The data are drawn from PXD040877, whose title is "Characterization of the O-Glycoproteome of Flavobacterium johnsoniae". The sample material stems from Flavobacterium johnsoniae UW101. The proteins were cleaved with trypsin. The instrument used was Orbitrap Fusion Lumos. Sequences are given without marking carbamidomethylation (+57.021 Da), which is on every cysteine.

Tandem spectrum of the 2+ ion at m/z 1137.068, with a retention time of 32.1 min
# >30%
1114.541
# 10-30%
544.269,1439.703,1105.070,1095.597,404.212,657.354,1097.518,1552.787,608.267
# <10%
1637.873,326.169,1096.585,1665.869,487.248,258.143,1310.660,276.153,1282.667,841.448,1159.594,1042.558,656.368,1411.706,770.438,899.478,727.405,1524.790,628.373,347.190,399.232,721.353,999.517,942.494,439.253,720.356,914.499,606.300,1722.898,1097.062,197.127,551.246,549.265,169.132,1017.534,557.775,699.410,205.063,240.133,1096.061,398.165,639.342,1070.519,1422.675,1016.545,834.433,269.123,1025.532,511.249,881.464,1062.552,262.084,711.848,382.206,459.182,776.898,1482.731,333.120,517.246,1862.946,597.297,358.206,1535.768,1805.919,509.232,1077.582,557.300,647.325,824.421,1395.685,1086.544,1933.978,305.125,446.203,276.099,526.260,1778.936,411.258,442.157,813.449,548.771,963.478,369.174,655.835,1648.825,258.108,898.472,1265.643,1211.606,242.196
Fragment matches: 276.153: y2 +EK, 347.190: y3 +A, 404.212: y4 +G, 551.246: y5 +M(+15.99), 608.267: y6 +G, 721.353: y7 +I, 834.433: y8 +I, 963.478: y9 +E, 1062.552: y10 +V, 1159.594: y11 +P, 399.232: b3 +RIE, 557.300: b5 +TG, 656.368: b6 +V, 727.405: b7 +A, 841.448: b8 +N, 942.494: b9 +T, 999.517: b10 +G, 1114.541: b11 +D, 557.775: b11++, 606.300: b12++ +P, 1310.660: b13 +V, 655.835: b13++, 1439.703: b14 +E, 720.356: b14++, 1552.787: b15 +I, 776.898: b15++, 1665.869: b16 +I, 1722.898: b17 +G, 258.143: y2-H2O, 487.248: y5-CH4SO, 544.269: y6-CH4SO, 657.354: y7-CH4SO, 770.438: y8-CH4SO, 899.478: y9-CH4SO, 1095.597: y11-CH4SO, 1482.731: y15-CH4SO, 382.206: b3-NH3, 639.342: b6-NH3, 824.421: b8-NH3, 1097.518: b11-NH3, 548.771: b11-H2O++, 549.265: b11-NH3++, 597.297: b12-H2O++, 647.325: b13-NH3++, 1422.675: b14-NH3, 711.848: b14-NH3++, 1535.768: b15-NH3, 1805.919: b18-CH4SO, 1862.946: b19-CH4SO, 1933.978: b20-CH4SO, 242.196: a2, 628.373: a6, 699.410: a7, 813.449: a8, 914.499: a9, 1086.544: a11, 1282.667: a13, 1411.706: a14, 1524.790: a15, 1637.873: a16, 1105.070: parent-CH4SO++, 169.132: int PV-CO, 197.127: int PV, 205.063: int GM(+15.99), 258.108: int GAE, 262.084: int GM(+15.99)G, 276.099: int M(+15.99)GA, 326.169: int PVE, 333.120: int GM(+15.99)GA, 369.174: int GDPV, 439.253: int PVEI
Matches:
1) RIETGVANTGDPVEIIGM(+15.99)GAEK (secure)
Formula: C95H161N27O35S
Explained intensity: 88%
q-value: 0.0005
From protein: Elongation factor Tu (tuf, A5FIJ9)
Protein positions: 231-252
Taxon: Flavobacterium johnsoniae